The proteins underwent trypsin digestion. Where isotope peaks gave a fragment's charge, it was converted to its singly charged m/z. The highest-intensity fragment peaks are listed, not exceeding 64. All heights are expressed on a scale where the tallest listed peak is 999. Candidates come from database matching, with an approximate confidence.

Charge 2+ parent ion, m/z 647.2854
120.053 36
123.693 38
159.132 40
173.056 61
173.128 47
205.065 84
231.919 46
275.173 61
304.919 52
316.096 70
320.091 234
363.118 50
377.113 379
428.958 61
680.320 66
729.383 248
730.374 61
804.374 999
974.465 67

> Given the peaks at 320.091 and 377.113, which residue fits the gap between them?
The gap is 57.022, which matches glycine (G), residue mass 57.021.

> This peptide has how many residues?
It has 11 residues.

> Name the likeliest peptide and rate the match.
[+43.0058]-EM[+15.9949]GLPTSDEQK 90%

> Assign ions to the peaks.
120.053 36 unassigned
123.693 38 unassigned
159.132 40 unassigned
173.056 61 b1+
173.128 47 unassigned
205.065 84 int M[+15.9949]G
231.919 46 unassigned
275.173 61 y2+
304.919 52 unassigned
316.096 70 unassigned
320.091 234 b2+
363.118 50 unassigned
377.113 379 b3+
428.958 61 unassigned
680.320 66 unassigned
729.383 248 unassigned
730.374 61 unassigned
804.374 999 y7+
974.465 67 unassigned

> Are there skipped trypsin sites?
Zero missed sites.

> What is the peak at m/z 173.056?
The ion at m/z 173.056 is b1+, corresponding to the first residue (E), charge 1+.